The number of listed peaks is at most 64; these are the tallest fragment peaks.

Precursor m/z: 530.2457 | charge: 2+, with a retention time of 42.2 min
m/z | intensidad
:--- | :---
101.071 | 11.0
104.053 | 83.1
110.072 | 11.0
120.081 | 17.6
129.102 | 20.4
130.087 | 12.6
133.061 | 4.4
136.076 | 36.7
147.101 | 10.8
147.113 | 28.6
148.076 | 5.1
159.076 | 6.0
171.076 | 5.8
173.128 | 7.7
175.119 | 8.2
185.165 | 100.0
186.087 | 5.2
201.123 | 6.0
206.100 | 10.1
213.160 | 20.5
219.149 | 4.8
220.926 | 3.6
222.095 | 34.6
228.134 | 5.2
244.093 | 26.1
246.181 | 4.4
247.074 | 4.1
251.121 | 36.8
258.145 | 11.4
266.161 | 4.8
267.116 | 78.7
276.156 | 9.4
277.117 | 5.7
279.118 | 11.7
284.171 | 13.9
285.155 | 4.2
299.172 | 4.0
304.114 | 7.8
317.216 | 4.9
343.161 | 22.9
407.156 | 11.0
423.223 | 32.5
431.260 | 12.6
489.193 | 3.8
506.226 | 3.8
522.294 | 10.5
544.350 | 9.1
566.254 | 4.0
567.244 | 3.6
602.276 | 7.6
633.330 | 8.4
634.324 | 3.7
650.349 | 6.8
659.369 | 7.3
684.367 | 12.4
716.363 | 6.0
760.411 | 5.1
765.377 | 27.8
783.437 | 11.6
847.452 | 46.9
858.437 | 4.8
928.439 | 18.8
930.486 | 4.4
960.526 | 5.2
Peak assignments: 147.11: y1 +K | 276.16: y2 +E | 423.22: y3 +F | 522.29: y4 +V | 650.35: y5 +Q | 765.38: y6 +D | 928.44: y7 +Y | 129.10: y1-H2O | 130.09: y1-NH3 | 258.15: y2-H2O | 633.33: y5-NH3 | 267.12: a2 | 343.16: int DQV | 407.16: int YDQ | 506.23: int YDQV | 101.07: Q immonium | 104.05: M immonium | 120.08: F immonium | 136.08: Y immonium
Peptide call: MYDQVFEK (prob. 0.99)
Modifications: none | Elemental formula: C48H70N10O15S | Calculated monoisotopic mass: 1058.4743 Da | Error: +2.4 ppm | Share of listed intensity explained: 46% | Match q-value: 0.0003 | Source protein: Uncharacterized protein (CHLRE_10g424250v5, A8ICC1) | Protein positions: 158-165 | Precursor neutral mass: 1058.477 Da | Specificity: one end was not made by the enzyme | Stretches of unproven order: none

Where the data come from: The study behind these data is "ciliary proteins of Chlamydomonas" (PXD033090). The sample under study is from Chlamydomonas reinhardtii. Recorded for this sample: strain: 21gr (CC-1690, mt+); genotype: wild type; material: cilia. The proteins were cleaved with trypsin. Instrument: Q Exactive HF (fragmentation by HCD).